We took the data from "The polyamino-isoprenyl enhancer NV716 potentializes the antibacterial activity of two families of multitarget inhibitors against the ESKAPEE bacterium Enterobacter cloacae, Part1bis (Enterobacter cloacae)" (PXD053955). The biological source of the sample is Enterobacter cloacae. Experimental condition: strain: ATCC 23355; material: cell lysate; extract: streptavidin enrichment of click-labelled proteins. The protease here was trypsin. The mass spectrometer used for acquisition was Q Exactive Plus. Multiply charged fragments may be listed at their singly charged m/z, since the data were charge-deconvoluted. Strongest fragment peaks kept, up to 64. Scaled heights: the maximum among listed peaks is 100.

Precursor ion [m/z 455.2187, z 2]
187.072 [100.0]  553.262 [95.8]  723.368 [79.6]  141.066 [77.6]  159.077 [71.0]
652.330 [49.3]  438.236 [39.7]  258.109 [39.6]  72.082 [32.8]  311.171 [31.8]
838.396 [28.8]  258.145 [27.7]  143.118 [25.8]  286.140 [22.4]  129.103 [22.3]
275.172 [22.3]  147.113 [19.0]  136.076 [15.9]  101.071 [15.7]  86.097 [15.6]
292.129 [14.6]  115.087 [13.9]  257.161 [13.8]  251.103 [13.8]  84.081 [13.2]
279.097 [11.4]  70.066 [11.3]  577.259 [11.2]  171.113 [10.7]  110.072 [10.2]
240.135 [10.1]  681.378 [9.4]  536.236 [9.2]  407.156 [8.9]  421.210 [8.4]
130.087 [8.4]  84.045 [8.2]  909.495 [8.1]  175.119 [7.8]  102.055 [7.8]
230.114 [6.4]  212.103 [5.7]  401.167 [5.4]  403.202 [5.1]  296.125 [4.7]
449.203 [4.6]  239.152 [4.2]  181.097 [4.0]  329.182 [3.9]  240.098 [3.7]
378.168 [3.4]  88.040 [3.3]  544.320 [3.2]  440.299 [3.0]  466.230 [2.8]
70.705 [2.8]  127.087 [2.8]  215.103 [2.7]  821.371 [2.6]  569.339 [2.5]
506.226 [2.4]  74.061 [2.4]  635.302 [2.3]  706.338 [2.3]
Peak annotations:
mz,ion
147.11,y1 +K
275.17,y2 +Q
438.24,y3 +Y
553.26,y4 +D
652.33,y5 +V
723.37,y6 +A
838.40,y7 +D
187.07,b2 +AD
258.11,b3 +A
129.10,y1-H2O
130.09,y1-NH3
257.16,y2-H2O
258.15,y2-NH3
421.21,y3-NH3
536.24,y4-NH3
635.30,y5-NH3
706.34,y6-NH3
821.37,y7-NH3
240.10,b3-H2O
159.08,a2
230.11,a3
143.12,internal AV-CO
171.11,internal AV
215.10,internal VD
251.10,internal DY-CO
279.10,internal DY
286.14,internal DAV
292.13,internal YQ
378.17,internal VDY
401.17,internal DAVD
407.16,internal DYQ
449.20,internal AVDY
506.23,internal VDYQ
72.08,Imm-V
84.05,Imm-Q-NH3
84.08,Imm-K-NH3
88.04,Imm-D
101.07,Imm-Q
136.08,Imm-Y
Sequences that fit:
1. ADAVDYQK, 0.99
Mods: none
Theoretical neutral mass: 908.4240 Da
Precursor error: -1.2 ppm
Explained intensity: 77%
Bond coverage: 7 of 7
Species: Enterobacter cloacae
Measured neutral mass: 908.423 Da
Stretches of unproven order: none